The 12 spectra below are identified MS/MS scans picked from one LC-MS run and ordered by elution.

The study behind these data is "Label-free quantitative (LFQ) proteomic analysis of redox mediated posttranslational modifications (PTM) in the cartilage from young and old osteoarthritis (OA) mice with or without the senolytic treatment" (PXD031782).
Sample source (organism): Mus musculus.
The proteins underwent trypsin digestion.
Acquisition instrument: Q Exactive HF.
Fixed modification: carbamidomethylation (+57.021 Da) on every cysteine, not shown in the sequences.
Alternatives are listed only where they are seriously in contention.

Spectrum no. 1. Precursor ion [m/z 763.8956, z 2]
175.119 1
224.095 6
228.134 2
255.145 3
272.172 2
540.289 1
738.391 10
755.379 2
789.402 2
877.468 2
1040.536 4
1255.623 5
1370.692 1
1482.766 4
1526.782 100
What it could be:
#1 LNNQYRPTGPNPR [good]
Interpreted peaks:
175.119  y1+
272.172  y2+
540.289  y5+
738.391  y7+
228.134  b2+
789.402  b6+
1255.623  b11+
255.145  y2-NH3+
877.468  y8-NH3+
1040.536  y9-NH3+
755.379  p-NH3++
1526.782  p+

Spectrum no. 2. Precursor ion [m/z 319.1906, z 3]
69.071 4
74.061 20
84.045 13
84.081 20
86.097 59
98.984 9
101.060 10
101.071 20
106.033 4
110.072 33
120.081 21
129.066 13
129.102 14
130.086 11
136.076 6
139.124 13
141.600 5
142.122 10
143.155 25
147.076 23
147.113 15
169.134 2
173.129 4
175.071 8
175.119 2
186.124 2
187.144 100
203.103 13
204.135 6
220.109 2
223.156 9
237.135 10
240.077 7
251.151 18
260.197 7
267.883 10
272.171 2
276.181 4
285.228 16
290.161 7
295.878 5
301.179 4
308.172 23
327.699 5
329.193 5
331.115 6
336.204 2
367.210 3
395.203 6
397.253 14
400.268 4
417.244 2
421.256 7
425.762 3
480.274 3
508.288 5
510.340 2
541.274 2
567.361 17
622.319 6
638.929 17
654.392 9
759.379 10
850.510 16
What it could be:
#1 TISSGIHLK [firm]
Interpreted peaks:
147.113  y1+
74.061  y1++
260.197  y2+
397.253  y3+
510.340  y4+
567.361  y5+
654.392  y6+
327.699  y6++
129.102  y1-H2O+
130.086  y1-NH3+
187.144  a2+
308.172  internal-GIH
395.203  internal-SGIH
421.256  internal-GIHL
84.081  immonium K-NH3
86.097  immonium L/I
110.072  immonium H

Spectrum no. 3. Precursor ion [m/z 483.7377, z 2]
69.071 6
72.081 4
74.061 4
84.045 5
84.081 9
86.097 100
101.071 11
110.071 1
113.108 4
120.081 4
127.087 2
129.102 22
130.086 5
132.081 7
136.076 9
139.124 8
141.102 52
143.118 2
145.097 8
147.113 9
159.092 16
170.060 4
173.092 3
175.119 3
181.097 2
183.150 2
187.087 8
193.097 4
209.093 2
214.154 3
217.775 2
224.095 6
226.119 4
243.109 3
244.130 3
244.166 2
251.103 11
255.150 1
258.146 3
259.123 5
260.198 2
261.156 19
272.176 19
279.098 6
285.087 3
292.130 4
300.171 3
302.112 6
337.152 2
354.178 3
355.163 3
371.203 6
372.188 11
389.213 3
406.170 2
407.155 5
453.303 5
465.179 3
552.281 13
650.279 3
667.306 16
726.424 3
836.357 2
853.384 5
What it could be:
#1 IWDYQNK [firm]
Interpreted peaks:
147.113  y1+
261.156  y2+
389.213  y3+
552.281  y4+
667.306  y5+
853.384  y6+
300.171  b2+
129.102  y1-H2O+
130.086  y1-NH3+
244.130  y2-NH3+
371.203  y3-H2O+
372.188  y3-NH3+
650.279  y5-NH3+
836.357  y6-NH3+
272.176  a2+
243.109  internal-QN
251.103  internal-DY-CO
279.098  internal-DY
292.130  internal-YQ
302.112  internal-WD
406.170  internal-YQN
407.155  internal-DYQ
465.179  internal-WDY
84.045  immonium Q-NH3
84.081  immonium K-NH3
86.097  immonium L/I
101.071  immonium Q
136.076  immonium Y
159.092  immonium W

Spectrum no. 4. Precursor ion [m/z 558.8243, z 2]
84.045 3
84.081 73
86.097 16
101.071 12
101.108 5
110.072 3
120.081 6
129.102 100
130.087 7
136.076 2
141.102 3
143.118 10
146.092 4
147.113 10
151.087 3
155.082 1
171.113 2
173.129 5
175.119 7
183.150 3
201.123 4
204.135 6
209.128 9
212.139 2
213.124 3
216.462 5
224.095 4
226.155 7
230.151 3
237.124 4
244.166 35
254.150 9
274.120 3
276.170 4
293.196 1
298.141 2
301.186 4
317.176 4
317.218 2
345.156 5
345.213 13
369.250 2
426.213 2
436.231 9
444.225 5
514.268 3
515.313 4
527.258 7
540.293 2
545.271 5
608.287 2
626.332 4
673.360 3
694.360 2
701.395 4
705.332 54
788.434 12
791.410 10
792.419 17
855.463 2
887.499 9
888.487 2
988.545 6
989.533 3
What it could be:
#1 KTVSWAVTPK [firm]
Interpreted peaks:
147.113  y1+
244.166  y2+
345.213  y3+
515.313  y5+
701.395  y6+
788.434  y7+
887.499  y8+
988.545  y9+
230.151  b2+
673.360  b6+
129.102  y1-H2O+
130.087  y1-NH3+
226.155  y2-H2O+
212.139  b2-H2O+
213.124  b2-NH3+
855.463  b8-H2O+
101.108  a1+
345.156  internal-SWA
444.225  internal-VSWA
84.081  immonium K-NH3

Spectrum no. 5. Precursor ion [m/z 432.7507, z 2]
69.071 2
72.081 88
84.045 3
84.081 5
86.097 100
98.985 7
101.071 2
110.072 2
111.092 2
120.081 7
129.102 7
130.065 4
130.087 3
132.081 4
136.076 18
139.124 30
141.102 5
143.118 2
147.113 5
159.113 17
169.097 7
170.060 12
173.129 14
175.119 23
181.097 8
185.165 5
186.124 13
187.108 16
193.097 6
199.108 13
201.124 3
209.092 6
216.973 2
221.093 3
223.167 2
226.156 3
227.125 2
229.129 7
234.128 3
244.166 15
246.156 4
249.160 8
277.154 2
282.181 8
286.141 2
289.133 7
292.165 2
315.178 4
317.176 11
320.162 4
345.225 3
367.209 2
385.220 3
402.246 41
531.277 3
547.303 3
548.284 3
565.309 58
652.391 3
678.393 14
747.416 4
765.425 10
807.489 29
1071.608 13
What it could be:
#1 VSIYGVAR [firm]
Interpreted peaks:
175.119  y1+
246.156  y2+
345.225  y3+
402.246  y4+
565.309  y5+
678.393  y6+
765.425  y7+
187.108  b2+
229.129  y2-NH3+
385.220  y4-NH3+
548.284  y5-NH3+
747.416  y7-H2O+
169.097  b2-H2O+
282.181  b3-H2O+
159.113  a2+
173.129  internal-SI-CO
193.097  internal-YG-CO
201.124  internal-SI
221.093  internal-YG
249.160  internal-IY-CO
277.154  internal-IY
320.162  internal-YGV
72.081  immonium V
86.097  immonium L/I
136.076  immonium Y

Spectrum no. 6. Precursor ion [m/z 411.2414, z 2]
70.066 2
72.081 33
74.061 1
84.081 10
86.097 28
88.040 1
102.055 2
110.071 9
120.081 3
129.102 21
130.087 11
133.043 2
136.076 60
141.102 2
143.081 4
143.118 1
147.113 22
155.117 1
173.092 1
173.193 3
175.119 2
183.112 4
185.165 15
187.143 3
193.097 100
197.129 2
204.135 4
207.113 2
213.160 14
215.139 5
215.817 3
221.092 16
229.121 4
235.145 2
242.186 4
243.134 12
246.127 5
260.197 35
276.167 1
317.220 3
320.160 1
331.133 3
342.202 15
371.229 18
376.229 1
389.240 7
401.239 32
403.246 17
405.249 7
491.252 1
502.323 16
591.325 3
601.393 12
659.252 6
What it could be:
#1 GYVIELK [firm]
Interpreted peaks:
147.113  y1+
260.197  y2+
389.240  y3+
502.323  y4+
601.393  y5+
221.092  b2+
320.160  b3+
129.102  y1-H2O+
130.087  y1-NH3+
242.186  y2-H2O+
371.229  y3-H2O+
193.097  a2+
185.165  internal-VI-CO
213.160  internal-VI
215.139  internal-IE-CO
243.134  internal-IE
342.202  internal-VIE
72.081  immonium V
84.081  immonium K-NH3
86.097  immonium L/I
102.055  immonium E
136.076  immonium Y

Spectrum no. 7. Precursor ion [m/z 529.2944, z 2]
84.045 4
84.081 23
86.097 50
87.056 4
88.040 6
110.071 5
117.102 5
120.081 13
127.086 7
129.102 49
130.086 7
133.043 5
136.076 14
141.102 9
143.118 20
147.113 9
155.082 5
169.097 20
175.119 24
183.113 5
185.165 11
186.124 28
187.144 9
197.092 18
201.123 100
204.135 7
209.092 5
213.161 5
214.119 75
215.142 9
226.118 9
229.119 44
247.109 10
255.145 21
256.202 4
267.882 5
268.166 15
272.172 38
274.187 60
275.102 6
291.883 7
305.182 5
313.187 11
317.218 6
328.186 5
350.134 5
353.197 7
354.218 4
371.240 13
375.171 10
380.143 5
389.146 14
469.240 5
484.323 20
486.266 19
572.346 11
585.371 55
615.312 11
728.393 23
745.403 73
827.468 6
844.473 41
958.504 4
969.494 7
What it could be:
#1 VNVCTLVPR [firm]
Interpreted peaks:
175.119  y1+
272.172  y2+
371.240  y3+
484.323  y4+
585.371  y5+
745.403  y6+
844.473  y7+
214.119  b2+
313.187  b3+
255.145  y2-NH3+
354.218  y3-NH3+
197.092  b2-NH3+
186.124  a2+
185.165  internal-LV-CO
213.161  internal-LV
375.171  internal-CTL
86.097  immonium L/I
87.056  immonium N
133.043  immonium C(cam)

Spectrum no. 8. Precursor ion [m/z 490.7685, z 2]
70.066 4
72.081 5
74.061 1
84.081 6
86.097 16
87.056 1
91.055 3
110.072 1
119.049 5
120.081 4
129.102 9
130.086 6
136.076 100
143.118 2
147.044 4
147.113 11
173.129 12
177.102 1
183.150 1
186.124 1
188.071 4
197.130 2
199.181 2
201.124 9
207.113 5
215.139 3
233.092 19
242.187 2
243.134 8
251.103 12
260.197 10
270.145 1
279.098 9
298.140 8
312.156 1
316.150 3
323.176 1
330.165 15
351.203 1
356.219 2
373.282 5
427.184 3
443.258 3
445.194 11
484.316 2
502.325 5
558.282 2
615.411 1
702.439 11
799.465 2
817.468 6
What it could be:
#1 YDSLEILK [firm]
Interpreted peaks:
147.113  y1+
260.197  y2+
373.282  y3+
502.325  y4+
615.411  y5+
702.439  y6+
817.468  y7+
279.098  b2+
129.102  y1-H2O+
130.086  y1-NH3+
242.187  y2-H2O+
484.316  y4-H2O+
799.465  y7-H2O+
251.103  a2+
173.129  internal-SL-CO
201.124  internal-SL
215.139  internal-LE-CO
243.134  internal-LE
298.140  internal-DSL-H2O
312.156  internal-SLE-H2O
316.150  internal-DSL
330.165  internal-SLE
356.219  internal-LEI
445.194  internal-DSLE
84.081  immonium K-NH3
86.097  immonium L/I
136.076  immonium Y

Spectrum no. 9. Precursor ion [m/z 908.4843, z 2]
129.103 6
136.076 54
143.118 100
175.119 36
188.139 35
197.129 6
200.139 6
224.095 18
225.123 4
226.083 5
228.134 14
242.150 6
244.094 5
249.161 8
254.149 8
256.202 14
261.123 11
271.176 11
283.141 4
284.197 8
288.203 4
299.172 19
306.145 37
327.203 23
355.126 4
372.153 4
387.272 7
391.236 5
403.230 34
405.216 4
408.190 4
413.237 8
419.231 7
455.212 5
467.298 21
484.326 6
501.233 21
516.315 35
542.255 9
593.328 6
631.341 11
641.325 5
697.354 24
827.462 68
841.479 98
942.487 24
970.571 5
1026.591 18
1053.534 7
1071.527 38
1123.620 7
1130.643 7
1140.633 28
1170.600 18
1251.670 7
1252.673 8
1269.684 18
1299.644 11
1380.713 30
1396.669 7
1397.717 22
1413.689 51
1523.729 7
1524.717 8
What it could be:
#1 AAYLQENGKPLDEVLR [firm]
Interpreted peaks:
175.119  y1+
288.203  y2+
387.272  y3+
516.315  y4+
631.341  y5+
841.479  y7+
1026.591  y9+
1140.633  y10+
1269.684  y11+
306.145  b3+
419.231  b4+
271.176  y2-NH3+
1123.620  y10-NH3+
1251.670  y11-H2O+
1380.713  y12-NH3+
391.236  a4+
372.153  internal-QEN
405.216  internal-YLQ
455.212  internal-PLDE
136.076  immonium Y
1252.673  y11-H2O+ isotope

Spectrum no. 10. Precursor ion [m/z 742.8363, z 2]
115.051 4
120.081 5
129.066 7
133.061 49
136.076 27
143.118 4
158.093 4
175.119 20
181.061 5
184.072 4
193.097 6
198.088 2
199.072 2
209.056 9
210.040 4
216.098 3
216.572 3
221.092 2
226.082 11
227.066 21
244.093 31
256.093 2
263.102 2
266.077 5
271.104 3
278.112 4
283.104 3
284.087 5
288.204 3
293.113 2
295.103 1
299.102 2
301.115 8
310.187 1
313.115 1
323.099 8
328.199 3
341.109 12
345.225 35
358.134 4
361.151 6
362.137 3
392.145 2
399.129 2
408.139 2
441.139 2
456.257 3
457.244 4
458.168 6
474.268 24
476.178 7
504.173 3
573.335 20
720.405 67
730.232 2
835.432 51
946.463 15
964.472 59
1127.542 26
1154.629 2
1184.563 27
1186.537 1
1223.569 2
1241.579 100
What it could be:
#1 DQGGYEDFVEGLR [firm]
Interpreted peaks:
175.119  y1+
288.204  y2+
345.225  y3+
474.268  y4+
573.335  y5+
720.405  y6+
835.432  y7+
964.472  y8+
1127.542  y9+
1184.563  y10+
1241.579  y11+
244.093  b2+
301.115  b3+
358.134  b4+
158.093  y1-NH3+
328.199  y3-NH3+
456.257  y4-H2O+
457.244  y4-NH3+
946.463  y8-H2O+
1223.569  y11-H2O+
226.082  b2-H2O+
227.066  b2-NH3+
283.104  b3-H2O+
284.087  b3-NH3+
341.109  b4-NH3+
504.173  b5-NH3+
216.098  a2+
115.051  internal-GG
193.097  internal-GY-CO
221.092  internal-GY
263.102  internal-DF
278.112  internal-GGY
293.113  internal-YE
392.145  internal-EDF
408.139  internal-YED
120.081  immonium F
136.076  immonium Y

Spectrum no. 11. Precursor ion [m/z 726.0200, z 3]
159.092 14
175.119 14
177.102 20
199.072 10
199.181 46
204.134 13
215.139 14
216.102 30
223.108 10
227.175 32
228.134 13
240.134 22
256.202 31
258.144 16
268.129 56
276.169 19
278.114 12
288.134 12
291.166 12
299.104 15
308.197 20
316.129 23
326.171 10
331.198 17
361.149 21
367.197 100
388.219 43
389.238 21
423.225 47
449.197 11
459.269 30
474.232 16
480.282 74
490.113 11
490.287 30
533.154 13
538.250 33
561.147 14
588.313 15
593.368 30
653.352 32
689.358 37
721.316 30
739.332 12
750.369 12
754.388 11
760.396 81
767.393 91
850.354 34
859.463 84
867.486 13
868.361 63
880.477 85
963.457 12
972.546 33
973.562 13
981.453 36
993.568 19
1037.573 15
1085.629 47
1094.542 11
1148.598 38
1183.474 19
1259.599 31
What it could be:
#1 WEPPLDDGGSEIINYTLEK [good]
Interpreted peaks:
389.238  y3+
490.287  y4+
653.352  y5+
767.393  y6+
880.477  y7+
993.568  y8+
316.129  b2+
258.144  y2-H2O+
750.369  y6-NH3+
288.134  a2+
308.197  internal-PPL
326.171  internal-PLD
423.225  internal-PPLD
538.250  internal-PPLDD
159.092  immonium W

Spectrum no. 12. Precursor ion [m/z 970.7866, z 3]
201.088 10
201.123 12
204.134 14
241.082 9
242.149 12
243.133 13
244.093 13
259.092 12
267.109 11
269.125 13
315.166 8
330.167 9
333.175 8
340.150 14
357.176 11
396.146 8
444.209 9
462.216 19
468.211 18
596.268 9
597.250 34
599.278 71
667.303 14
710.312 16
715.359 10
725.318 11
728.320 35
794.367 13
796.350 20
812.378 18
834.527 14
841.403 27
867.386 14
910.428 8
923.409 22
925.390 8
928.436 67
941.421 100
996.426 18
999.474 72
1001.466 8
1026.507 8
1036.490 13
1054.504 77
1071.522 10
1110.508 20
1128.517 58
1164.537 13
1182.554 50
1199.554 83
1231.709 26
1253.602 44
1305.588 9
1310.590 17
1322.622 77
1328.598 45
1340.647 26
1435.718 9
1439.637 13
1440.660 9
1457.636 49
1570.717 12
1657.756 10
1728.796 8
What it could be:
#1 (-17.03)-QIDQEKSELQASLEEAEASLEHEEGK [firm]
Interpreted peaks:
204.134  y2+
333.175  y3+
462.216  y4+
599.278  y5+
728.320  y6+
841.403  y7+
928.436  y8+
999.474  y9+
1128.517  y10+
1199.554  y11+
1328.598  y12+
1457.636  y13+
1570.717  y14+
1657.756  y15+
1728.796  y16+
340.150  b3+
468.211  b4+
597.250  b5+
812.378  b7+
941.421  b8+
1054.504  b9+
1182.554  b10+
1253.602  b11+
315.166  y3-H2O+
444.209  y4-H2O+
710.312  y6-H2O+
910.428  y8-H2O+
1110.508  y10-H2O+
1310.590  y12-H2O+
1439.637  y13-H2O+
794.367  b7-H2O+
923.409  b8-H2O+
1036.490  b9-H2O+
1322.622  b12-H2O+
1435.718  b13-H2O+
1026.507  a9+
201.088  internal-EA
201.123  internal-SL
241.082  internal-EE-H2O
242.149  internal-LQ
243.133  internal-EL
244.093  internal-DQ
259.092  internal-EE
267.109  internal-EH
330.167  internal-SEL
357.176  internal-IDQ